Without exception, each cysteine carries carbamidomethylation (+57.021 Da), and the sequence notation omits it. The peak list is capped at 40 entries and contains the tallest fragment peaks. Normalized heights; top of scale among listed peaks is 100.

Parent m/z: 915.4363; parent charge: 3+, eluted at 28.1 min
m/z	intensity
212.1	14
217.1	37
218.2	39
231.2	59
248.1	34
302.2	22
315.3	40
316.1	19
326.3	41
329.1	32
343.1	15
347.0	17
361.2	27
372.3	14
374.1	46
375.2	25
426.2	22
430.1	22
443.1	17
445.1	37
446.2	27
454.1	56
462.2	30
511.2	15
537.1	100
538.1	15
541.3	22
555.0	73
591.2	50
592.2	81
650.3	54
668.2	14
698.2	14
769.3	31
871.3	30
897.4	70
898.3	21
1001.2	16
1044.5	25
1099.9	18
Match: TEAQVQSTAEAGQDVAKEEQAQ[+0.9840]EPAK
Confidence in the match: 0.30
Next best: TEAQVQSTAEAGQDVAKEEQ[+0.9840]AQEPAK - 0.25; TEAQVQSTAEAGQ[+0.9840]DVAKEEQAQEPAK - 0.25
The peaks do not settle the modification site.
Assignments (first sequence): 218.2 y2; 231.2 b2; 302.2 b3; 315.3 y3; 426.2 y4-H2O; 430.1 b4; 1001.2 y19 2+; 1044.5 y20 2+

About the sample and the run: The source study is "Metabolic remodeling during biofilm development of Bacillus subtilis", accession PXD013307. The sample derives from Bacillus subtilis subsp. subtilis NCIB 3610 = ATCC 6051 = DSM 10. Conditions of this sample: strain: NCIB 3610; material: pellicle biofilm cells; time: 28 h. The peptides result from digestion with trypsin. Acquired with HCD fragmentation. Fragment masses are of low resolution, good to about 0.5 m/z.